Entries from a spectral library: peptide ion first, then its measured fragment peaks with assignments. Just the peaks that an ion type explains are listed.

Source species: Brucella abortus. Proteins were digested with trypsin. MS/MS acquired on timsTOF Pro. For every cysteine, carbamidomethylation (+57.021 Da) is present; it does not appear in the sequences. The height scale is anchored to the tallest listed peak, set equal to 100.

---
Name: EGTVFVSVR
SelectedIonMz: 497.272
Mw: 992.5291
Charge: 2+
mz_values: [247.15, 270.11, 288.12, 344.19, 361.22, 369.17, 443.26, 460.29, 488.77, 516.25, 590.33, 607.36, 702.35, 706.43, 807.47, 864.49]
intensity_values: [2.5, 3.1, 4.1, 6.9, 21.5, 5.2, 2.8, 22.5, 2.6, 2.2, 1.7, 100.0, 2.3, 12.8, 8.2, 2.6]
label: ["int VF", "b3-H2O", "b3", "y3-NH3", "y3", "b4-H2O", "y4-NH3", "y4", "precursor-NH3++", "b5-H2O", "y5-NH3", "y5", "b7-H2O", "y6", "y7", "y8"]
Estimated confidence: 99%

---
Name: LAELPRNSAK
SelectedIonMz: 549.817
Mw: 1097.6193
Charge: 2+
mz_values: [201.13, 336.69, 393.24, 441.25, 457.76, 484.27, 575.33, 672.38, 785.46, 881.50, 914.51, 967.53, 985.55, 1098.63]
intensity_values: [2.1, 1.8, 3.9, 4.4, 2.9, 3.0, 1.7, 29.9, 1.6, 2.1, 24.5, 1.5, 39.6, 100.0]
label: ["y2-NH3", "y6++", "y7++", "b8++", "y8++", "y9-H2O++", "y5", "y6", "y7", "b8", "y8", "y9-H2O", "y9", "precursor"]
Estimated confidence: 99%